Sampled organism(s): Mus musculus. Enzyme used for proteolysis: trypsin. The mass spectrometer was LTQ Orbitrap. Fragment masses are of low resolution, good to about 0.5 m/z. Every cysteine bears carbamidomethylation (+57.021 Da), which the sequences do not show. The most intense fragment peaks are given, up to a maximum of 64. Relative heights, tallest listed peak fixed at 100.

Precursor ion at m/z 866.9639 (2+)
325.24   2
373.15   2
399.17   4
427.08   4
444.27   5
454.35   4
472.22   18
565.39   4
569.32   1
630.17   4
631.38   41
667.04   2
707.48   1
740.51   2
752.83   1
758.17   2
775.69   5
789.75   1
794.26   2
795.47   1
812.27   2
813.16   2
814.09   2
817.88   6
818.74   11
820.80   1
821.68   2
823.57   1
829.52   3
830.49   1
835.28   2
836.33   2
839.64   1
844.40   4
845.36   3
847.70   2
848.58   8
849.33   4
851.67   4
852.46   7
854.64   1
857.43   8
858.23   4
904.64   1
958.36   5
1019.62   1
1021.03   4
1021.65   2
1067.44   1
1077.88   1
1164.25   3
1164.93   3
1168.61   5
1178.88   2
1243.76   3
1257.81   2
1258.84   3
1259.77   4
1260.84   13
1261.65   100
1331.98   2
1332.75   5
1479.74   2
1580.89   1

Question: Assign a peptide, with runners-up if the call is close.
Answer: GPVFAPPYEPLPESVK[+6.0201] - 0.99

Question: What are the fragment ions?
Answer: 444.27 a5; 454.35 b5-H2O; 472.22 b5; 565.39 y5; 631.38 y11++; 829.52 b8; 830.49 b8 iso1; 958.36 b9; 1168.61 b11; 1243.76 y11-H2O; 1261.65 y11; 1332.75 y12; 1479.74 y13

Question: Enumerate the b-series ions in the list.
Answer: b5, b8, b9 and b11.

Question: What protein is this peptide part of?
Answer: DNA topoisomerase 1 (Top1, Q04750), residues 226 to 241.

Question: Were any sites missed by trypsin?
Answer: No.